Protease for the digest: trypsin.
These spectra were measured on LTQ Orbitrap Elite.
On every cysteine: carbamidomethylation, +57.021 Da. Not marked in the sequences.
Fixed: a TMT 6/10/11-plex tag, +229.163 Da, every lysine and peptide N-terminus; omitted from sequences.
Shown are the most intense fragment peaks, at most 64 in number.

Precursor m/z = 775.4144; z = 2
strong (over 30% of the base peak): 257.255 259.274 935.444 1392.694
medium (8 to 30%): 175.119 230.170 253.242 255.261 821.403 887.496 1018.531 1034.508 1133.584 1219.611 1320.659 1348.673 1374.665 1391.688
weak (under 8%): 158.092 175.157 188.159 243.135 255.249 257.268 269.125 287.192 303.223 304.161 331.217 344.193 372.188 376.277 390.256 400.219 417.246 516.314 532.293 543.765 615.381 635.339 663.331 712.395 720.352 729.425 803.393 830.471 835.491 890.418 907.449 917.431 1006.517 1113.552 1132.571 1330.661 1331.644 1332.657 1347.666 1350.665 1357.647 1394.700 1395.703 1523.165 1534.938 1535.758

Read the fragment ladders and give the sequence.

A precursor at m/z 775.4144 with charge 2+ means a neutral mass of 1548.814 Da.

y ions read from the C-terminal end; the starting point is water plus a proton (19.018):
y1 175.119: +156.101 = R
y2 304.161: +129.042 = E
y3 417.246: +113.085 = L/I
y4 516.314: +99.068 = V
y5 615.381: +99.067 = V
y6 729.425: +114.044 = N
y7 830.471: +101.046 = T
y8 887.496: +57.025 = G
y9 1018.531: +131.035 = M
y10 1132.571: +114.040 = N
y11 1219.611: +87.040 = S
Going from the last y ion to the whole peptide (MH+): 330.21 = T with the terminal +229.16

In the b series, reading runs from the N-terminus and begins at a proton (1.007):
b1 331.217: +330.210 = T with the terminal +229.16
b3 532.293: +201.076 = a gap consistent with N + S
b4 663.331: +131.038 = M
b5 720.352: +57.021 = G
b6 821.403: +101.051 = T
b7 935.444: +114.041 = N
b8 1034.508: +99.064 = V
b9 1133.584: +99.076 = V
Last b -> MH+ - H2O (whole peptide): 398.23 = an open gap

With a calculated mass of 1548.813 Da, TSNMGTNVVLER is the matched peptide. The masses do not tell L from I, so that choice is not read from the ladders.

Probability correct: 0.99
Peaks accounted for: 158.092 -> y1-NH3 | 175.119 -> y1 | 230.170 -> tag ion | 303.223 -> a1 | 304.161 -> y2 | 331.217 -> b1 | 372.188 -> internal-GTNV | 390.256 -> a2 | 400.219 -> y3-NH3 | 417.246 -> y3 | 516.314 -> y4 | 532.293 -> b3 | 615.381 -> y5 | 635.339 -> a4 | 663.331 -> b4 | 712.395 -> y6-NH3 | 720.352 -> b5 | 729.425 -> y6 | 803.393 -> b6-H2O | 821.403 -> b6 | 830.471 -> y7 | 887.496 -> y8 | 907.449 -> a7 | 917.431 -> b7-H2O | 935.444 -> b7 | 1006.517 -> a8 | 1018.531 -> y9 | 1034.508 -> b8 | 1132.571 -> y10 | 1133.584 -> b9 | 1219.611 -> y11